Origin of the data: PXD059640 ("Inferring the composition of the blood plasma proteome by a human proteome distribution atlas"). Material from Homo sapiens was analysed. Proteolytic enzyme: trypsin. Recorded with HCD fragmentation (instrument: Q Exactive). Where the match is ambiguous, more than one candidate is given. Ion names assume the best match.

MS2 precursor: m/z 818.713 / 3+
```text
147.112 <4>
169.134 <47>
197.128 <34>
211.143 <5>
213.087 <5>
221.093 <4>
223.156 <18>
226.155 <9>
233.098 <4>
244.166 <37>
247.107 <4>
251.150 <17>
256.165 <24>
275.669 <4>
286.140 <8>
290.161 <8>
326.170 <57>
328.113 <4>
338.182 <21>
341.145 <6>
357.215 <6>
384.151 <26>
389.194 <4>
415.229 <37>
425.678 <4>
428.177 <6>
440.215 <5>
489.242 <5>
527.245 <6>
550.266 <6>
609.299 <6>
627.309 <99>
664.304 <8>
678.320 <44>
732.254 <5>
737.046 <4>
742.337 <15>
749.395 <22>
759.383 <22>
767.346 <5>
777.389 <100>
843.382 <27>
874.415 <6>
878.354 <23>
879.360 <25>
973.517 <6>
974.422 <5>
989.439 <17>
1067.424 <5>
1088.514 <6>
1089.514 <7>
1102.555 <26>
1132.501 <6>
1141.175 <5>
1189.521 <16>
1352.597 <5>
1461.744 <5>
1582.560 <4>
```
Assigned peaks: 147.11 [y1], 244.17 [y2], 415.23 [y4], 627.31 [y6], 742.34 [y7], 843.38 [y8], 974.42 [y9], 1132.50 [y11], 1189.52 [y12], 251.15 [b2], 338.18 [b3], 550.27 [b5], 678.32 [b6], 777.39 [b7], 389.19 [b7^2], 973.52 [b9], 1102.56 [b10], 226.16 [y2-18], 609.30 [y6-18], 759.38 [b7-18], 223.16 [a2], 749.40 [a7], 169.13 [VP-28 internal], 197.13 [VP internal], 213.09 [PD internal], 221.09 [YG internal], 233.10 [TM internal], 326.17 [PVE internal], 328.11 [DPD internal], 341.15 [PDQ internal], 384.15 [PDGN internal], 428.18 [SPDQ internal], 440.22 [PDQV internal]
Possible peptides:
1) HISPDQVPVEYGGTMTDPDGNPK (very strong, 99%)
Mods: none; Bond coverage: 16 of 22; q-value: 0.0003; Neutral mass: 2453.117 Da; Order not fixed by the main ion series: H1-I2, P4-D5, P8-V9, G13-T14, P18-D19, G20-N21